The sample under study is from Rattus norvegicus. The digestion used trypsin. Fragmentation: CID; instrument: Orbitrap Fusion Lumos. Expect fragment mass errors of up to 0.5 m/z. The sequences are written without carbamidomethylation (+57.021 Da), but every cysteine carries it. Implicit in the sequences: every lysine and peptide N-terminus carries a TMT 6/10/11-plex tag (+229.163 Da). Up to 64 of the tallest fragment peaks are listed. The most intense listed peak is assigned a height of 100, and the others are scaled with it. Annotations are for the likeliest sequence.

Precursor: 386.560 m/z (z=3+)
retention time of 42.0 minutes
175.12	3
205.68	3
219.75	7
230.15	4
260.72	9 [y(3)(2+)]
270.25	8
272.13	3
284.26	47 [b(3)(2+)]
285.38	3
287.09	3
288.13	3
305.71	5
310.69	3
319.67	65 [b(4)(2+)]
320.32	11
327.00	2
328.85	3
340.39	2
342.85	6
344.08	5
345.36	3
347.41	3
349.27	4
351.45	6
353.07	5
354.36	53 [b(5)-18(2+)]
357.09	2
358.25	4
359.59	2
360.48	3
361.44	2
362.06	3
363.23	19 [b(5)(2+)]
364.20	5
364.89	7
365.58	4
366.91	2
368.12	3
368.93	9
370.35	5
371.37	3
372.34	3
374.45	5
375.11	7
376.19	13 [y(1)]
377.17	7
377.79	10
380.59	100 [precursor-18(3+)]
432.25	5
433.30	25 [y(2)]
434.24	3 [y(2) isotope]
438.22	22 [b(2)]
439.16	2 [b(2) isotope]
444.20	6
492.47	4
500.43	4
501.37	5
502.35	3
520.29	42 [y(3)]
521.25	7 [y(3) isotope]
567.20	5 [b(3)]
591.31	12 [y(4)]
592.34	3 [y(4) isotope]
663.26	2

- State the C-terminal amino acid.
  Residue: lysine (K).

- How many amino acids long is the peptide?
  A total of 7 residues.

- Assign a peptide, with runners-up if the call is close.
    AHEASGK | good, 95%

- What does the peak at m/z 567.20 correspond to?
  Ion: b(3). m/z: 567.20. Corresponds to the first 3 residues (AHE), charge 1+.

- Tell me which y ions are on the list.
  y1, y2, y3 and y4.